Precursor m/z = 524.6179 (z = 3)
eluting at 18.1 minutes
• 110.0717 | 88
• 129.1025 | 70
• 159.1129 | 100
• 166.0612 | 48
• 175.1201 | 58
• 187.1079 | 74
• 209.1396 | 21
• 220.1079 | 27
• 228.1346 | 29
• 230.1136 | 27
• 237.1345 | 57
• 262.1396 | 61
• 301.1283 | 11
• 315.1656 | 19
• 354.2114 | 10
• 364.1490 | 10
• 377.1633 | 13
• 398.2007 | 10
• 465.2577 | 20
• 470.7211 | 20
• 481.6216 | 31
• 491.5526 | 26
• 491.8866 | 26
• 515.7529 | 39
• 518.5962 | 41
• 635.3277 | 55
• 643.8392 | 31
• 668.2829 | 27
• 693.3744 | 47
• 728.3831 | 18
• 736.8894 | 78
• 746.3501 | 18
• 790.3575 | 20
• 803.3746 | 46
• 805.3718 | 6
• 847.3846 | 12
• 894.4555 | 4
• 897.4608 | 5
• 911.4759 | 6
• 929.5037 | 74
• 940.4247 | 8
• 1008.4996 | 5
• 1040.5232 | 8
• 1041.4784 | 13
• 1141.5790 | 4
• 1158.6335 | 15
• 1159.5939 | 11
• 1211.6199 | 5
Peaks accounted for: {"129.1025": "y1-18", "159.1129": "a2", "187.1079": "b2", "228.1346": "int. VQ", "230.1136": "int. QT", "262.1396": "y2", "315.1656": "int. SVQ", "354.2114": "int. PQK", "377.1633": "y3", "465.2577": "y8^2", "635.3277": "y11-17^2", "643.8392": "y11^2", "693.3744": "y12^2", "728.3831": "y13-17^2", "736.8894": "y13^2", "929.5037": "y8", "1141.5790": "y10-17"}
What it could be:
1. VSVQTQPQKAKDDK - 99%
Formula: C66H114N20O24
Explained intensity: 50%
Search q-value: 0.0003
Species: Mus musculus

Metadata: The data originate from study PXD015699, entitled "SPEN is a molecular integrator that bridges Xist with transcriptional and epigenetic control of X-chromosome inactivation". Sample species: Mus musculus. Sample details: material: nuclear extract; extract: GFP-trap immunoprecipitate. Proteins were digested with trypsin. Instrument: Q Exactive HF-X, HCD.